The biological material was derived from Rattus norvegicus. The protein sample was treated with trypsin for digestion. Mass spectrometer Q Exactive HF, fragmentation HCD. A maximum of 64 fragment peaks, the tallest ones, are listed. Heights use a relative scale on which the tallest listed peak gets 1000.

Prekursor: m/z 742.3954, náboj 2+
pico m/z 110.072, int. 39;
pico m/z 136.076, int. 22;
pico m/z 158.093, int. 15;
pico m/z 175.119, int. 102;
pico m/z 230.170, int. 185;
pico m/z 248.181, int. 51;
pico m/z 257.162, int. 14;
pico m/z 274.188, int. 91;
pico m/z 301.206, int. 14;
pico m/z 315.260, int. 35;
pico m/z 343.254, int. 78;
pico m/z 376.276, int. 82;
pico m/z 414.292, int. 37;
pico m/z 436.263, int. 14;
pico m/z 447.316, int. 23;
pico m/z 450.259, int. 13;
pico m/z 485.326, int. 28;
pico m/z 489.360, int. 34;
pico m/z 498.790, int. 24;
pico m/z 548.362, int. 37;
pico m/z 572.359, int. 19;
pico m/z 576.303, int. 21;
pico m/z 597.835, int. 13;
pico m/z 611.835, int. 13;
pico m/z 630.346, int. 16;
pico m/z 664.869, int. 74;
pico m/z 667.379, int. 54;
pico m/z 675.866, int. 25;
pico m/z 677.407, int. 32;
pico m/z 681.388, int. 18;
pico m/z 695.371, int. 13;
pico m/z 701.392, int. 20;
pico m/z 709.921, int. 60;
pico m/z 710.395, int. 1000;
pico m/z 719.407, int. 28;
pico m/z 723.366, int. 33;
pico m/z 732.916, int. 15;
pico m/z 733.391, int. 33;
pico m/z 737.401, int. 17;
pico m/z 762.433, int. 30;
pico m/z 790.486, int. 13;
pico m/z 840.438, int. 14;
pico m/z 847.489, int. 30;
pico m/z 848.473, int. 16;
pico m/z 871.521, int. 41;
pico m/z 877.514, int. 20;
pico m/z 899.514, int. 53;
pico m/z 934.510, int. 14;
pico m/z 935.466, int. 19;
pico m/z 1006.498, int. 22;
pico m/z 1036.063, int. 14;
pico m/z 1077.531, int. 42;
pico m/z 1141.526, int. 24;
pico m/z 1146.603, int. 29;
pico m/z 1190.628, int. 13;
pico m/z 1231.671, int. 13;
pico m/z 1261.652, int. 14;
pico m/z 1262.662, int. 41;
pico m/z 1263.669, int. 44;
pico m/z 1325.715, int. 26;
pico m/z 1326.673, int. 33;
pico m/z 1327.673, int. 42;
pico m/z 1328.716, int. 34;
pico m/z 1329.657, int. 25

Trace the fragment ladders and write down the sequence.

The 2+ precursor ion, m/z 742.3954, has neutral mass 1482.776 Da.

y series, reading in from the C-terminus, initial value water plus a proton (19.018):
y1 175.119: +156.101 = R
y2 274.188: +99.069 = V
y ion 1141.526: +867.338 = a stretch that the mass alone does not identify
The whole peptide (MH+) lies 342.26 above the last y ion, matching L/I with the terminal +229.16

b ladder from the N-terminus, baseline proton = 1.007:
b1 343.254: +342.247 = L/I with the terminal +229.16
b2 414.292: +71.038 = A
b3 485.326: +71.034 = A
b4 572.359: +87.033 = S
b6 847.489: +275.130 = possibly F + Q (order not shown)
b7 934.510: +87.021 = S

b 934.510 plus y 274.188 differs from the neutral mass plus two protons by 276.09 = possibly E + F, or E + M(+15.99) (order not shown)

These steps get as far as (tmt)-LAAS[gap 275.130]S[gap 276.09]VR, leaving the gaps open. L = Leu or Ile.

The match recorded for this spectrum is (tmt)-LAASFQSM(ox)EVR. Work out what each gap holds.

275.130 = FQ (calculated 275.127)
276.09 = M(ox)E (calculated 276.078)
Its calculated mass is 1482.770 Da, and the precursor gives 1482.776.

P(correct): 99%
Assigned peaks: 158.09 y1-NH3, 175.12 y1, 230.17 tag ion, 257.16 y2-NH3, 274.19 y2, 315.26 a1, 343.25 b1, 414.29 b2, 485.33 b3, 572.36 b4, 710.40 precursor-CH4SO²⁺, 733.39 precursor-H2O²⁺, 847.49 b6, 934.51 b7, 1006.50 y9-CH4SO, 1077.53 y10-CH4SO, 1141.53 y10, 1146.60 b9-CH4SO
Looks chimeric with: (tmt)-DREVGIPPEQSLETAK(tmt) (3+), giving 376.28 y1, 447.32 y2, 548.36 y3, 677.41 y4, 790.49 y5, 877.51 y6, 899.51 b6, 1231.67 y9